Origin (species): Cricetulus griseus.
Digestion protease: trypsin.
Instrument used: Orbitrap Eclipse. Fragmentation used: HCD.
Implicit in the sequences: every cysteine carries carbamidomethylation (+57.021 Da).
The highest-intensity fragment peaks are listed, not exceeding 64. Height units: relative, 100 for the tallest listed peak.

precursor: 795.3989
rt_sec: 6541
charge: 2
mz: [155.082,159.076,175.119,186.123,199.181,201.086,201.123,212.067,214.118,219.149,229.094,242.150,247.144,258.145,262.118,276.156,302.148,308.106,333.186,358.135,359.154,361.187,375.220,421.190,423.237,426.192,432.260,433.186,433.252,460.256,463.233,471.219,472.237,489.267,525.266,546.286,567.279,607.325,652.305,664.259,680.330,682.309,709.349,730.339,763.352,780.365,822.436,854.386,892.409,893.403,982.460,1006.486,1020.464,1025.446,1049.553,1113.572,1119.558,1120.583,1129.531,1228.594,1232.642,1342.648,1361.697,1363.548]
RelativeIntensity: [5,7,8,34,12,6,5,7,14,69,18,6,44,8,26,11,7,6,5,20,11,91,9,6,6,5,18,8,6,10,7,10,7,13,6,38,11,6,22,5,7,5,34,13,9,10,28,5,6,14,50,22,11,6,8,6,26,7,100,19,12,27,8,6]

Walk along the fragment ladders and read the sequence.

Charge 2+ and m/z 795.3989 put the neutral mass of the precursor at 1588.783 Da.

Starting from water plus a proton (19.018), the y series reads from the C-terminus:
y? 567.279: +548.261 = residues not identified by this step
y? 730.339: +163.060 = Y
y? 893.403: +163.064 = Y
y? 1006.486: +113.083 = L/I
y? 1361.697: +355.211 = residues not identified by this step
MH+ minus the last y ion: 228.09 = a gap that could be D + L/I, or E + V, or M + P, or N + N

b series (read from the N-terminus; start 1.007, a proton):
b2 229.094: +228.087 = a gap that could be M + P, or N + N
b3 358.135: +129.041 = E
b4 471.219: +113.084 = L/I

Between the cleavages of b 471.219 and y 1006.486, by the precursor mass: 113.09 = L/I

Sequence with mass gaps: [gap 228.087]ELLLYY[gap 548.261]. L is written for L/I.

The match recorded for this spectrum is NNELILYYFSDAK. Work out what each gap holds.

- NN: calculated 228.086, observed 228.087
- FSDAK: calculated 548.259, observed 548.261
The peptide's calculated mass is 1588.777 Da.

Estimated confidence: 0.90
Annotation: y8 (1006.486) | b3 (358.135) | b2 (229.094) | y7 (893.403) | y6 (730.339) | y5 (567.279) | b4 (471.219) | y11 (1361.697) | b2-NH3 (212.067) | y2-NH3 (201.123)
Another precursor seems to contribute: VFNVFCLYGNVEK [z=2] - b2 (247.144) | y2 (276.156) | b3 (361.187) | b4 (460.256) | y4 (489.267) | y5 (546.286) | b5 (607.325) | y6 (709.349) | y7 (822.436) | y8 (982.460) | y9 (1129.531) | y10 (1228.594) | y11 (1342.648)